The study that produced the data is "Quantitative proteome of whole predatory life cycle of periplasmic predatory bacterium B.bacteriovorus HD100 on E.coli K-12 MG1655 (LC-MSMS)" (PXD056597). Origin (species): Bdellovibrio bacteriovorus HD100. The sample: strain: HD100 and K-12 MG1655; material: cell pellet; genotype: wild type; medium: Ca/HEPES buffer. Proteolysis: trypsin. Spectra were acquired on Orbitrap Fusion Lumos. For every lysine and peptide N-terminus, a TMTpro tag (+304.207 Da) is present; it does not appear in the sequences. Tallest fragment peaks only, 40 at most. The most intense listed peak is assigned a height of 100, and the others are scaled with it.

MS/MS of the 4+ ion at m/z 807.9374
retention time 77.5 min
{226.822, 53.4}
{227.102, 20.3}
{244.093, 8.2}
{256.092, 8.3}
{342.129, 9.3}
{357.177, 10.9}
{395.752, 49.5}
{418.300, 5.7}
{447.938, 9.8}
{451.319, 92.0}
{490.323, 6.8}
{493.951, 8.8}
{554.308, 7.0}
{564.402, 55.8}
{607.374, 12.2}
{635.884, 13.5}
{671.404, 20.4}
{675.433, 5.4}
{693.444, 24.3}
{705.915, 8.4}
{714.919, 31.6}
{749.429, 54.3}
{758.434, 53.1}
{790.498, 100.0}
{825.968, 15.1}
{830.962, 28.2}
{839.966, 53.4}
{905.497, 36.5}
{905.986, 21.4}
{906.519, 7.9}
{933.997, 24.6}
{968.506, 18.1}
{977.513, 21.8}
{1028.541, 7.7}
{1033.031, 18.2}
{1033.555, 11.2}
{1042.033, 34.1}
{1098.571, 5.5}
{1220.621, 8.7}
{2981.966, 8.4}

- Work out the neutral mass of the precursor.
  3227.720 Da, the result of (m/z minus 1.00728) times 4.

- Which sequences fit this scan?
  LKEFSGASSYMGSELQDPEIK 99%

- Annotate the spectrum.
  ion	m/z
int PE	227.102
int QD	244.093
int DPE	342.129
int LQD	357.177
y4++	395.752
b1	418.300
y1	451.319
b3++	490.323
y2	564.402
b5++	607.374
b6++	635.884
b7++	671.404
y3-H2O	675.433
y3	693.444
b8-H2O++	705.915
b8++	714.919
b9-H2O++	749.429
b9++	758.434
y4	790.498
b10-H2O++	830.962
b10++	839.966
b12++	933.997
b13-H2O++	968.506
b13++	977.513
b14-H2O++	1033.031
b14++	1042.033
b15++	1098.571

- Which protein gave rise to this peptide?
  Uncharacterized protein (Bd2685, Q6MJT3), residues 63 to 83.

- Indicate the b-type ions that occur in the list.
  b1, b3, b5, b6, b7, b8, b9, b10, b12, b13, b14 and b15.